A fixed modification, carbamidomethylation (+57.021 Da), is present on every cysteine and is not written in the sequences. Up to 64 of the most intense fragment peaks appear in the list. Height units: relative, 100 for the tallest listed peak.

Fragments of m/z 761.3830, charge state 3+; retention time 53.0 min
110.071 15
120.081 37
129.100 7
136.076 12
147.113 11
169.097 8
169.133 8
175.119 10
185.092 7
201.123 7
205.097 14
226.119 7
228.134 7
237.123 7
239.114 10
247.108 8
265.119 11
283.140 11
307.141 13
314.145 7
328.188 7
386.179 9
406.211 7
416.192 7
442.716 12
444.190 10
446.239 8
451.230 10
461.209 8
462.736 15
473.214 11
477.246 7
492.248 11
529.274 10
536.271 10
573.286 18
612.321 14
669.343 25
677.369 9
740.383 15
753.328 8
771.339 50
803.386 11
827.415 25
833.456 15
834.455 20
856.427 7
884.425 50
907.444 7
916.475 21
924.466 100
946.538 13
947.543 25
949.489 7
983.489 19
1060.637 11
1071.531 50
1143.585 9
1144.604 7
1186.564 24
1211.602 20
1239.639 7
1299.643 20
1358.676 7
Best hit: THFSPSNIVLDFPSAGPGPWR (confidence 0.99)
PTMs: none
Chemical formula: C106H152N28O29
Monoisotopic mass: 2281.1280 Da
Matched intensity: 64%
Bonds covered: 14 of 20
From protein: Sulfhydryl oxidase (QSOX1, F1MM32)
Protein's organism: Bos taurus
Order not shown by the fragments: T1-H2, P5-N7, P17-W20
Assigned peaks:
y1 175.119
y5 612.321
y6 669.343
y7 740.383
y8 827.415
y9 924.466
y9++ 462.736
y10 1071.531
y10++ 536.271
y11 1186.564
y12 1299.643
b2 239.114
b3 386.179
b4 473.214
b7 771.339
b8 884.425
b8++ 442.716
b9 983.489
b9++ 492.248
b11 1211.602
b12 1358.676
y9-NH3 907.444
b7-H2O 753.328
a8 856.427
internal SP 185.092
internal AGP 226.119
internal NI 228.134
internal AGPG 283.140
internal VLD 328.188
immonium H 110.071
immonium F 120.081
Looks chimeric with: FGANAILGVSLAVCK/2 at m/z 760.42, with y1 147.113, b2 205.097, y2 307.141, y3 406.211, y4 477.246, y8 833.456, y9 946.538

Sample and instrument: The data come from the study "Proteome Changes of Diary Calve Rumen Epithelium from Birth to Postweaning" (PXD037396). Derived from Bos taurus. Recorded for this sample: strain: Holstein; material: rumen epithelium. Peptides were produced with trypsin as the protease. Fragmentation: HCD; instrument: Q Exactive HF.